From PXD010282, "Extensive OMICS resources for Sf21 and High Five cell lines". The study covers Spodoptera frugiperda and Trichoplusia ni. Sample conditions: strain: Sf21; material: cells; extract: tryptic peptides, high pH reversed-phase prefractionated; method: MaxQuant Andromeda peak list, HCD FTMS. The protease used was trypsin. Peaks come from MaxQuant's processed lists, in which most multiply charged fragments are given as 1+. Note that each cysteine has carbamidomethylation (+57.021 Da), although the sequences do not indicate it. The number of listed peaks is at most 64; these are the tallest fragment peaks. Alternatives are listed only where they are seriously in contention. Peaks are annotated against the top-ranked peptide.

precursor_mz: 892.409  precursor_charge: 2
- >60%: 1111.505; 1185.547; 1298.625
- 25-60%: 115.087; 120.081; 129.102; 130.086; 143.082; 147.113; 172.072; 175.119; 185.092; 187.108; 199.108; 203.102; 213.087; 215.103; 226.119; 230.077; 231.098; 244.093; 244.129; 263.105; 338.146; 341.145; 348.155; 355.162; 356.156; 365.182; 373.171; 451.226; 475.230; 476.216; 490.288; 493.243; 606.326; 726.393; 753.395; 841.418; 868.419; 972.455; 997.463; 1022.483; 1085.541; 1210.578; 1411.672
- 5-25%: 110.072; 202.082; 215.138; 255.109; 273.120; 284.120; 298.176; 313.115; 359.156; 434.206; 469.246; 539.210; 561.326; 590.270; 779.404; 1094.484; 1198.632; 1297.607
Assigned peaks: 147.113 (y1 +K); 365.182 (y2 +W[+31.9898]); 493.243 (y3 +Q); 606.326 (y4 +L); 753.395 (y5 +F); 868.419 (y6 +D); 997.463 (y7 +E); 1111.505 (y8 +N); 1210.578 (y9 +V); 1297.607 (y10 +S); 143.082 (b2 +AA); 244.129 (b3 +T); 373.171 (b4 +E); 129.102 (y1-H2O); 130.086 (y1-NH3); 348.155 (y2-NH3); 475.230 (y3-H2O); 476.216 (y3-NH3); 1094.484 (y8-NH3); 226.119 (b3-H2O); 355.162 (b4-H2O); 115.087 (a2); 187.108 (internal-SV); 202.082 (internal-NS); 203.102 (internal-TE-CO); 213.087 (internal-TE-H2O); 231.098 (internal-TE); 244.093 (internal-EN); 263.105 (internal-DF); 120.081 (imm F)
Call: AATENSVNEDFLQW[+31.9898]K
Match confidence: good, 90%
Modified residues: dioxidation on W14 | Theoretical neutral mass: 1782.8061 Da | Bond coverage: 13 of 14 | Order not fixed by the main ion series: none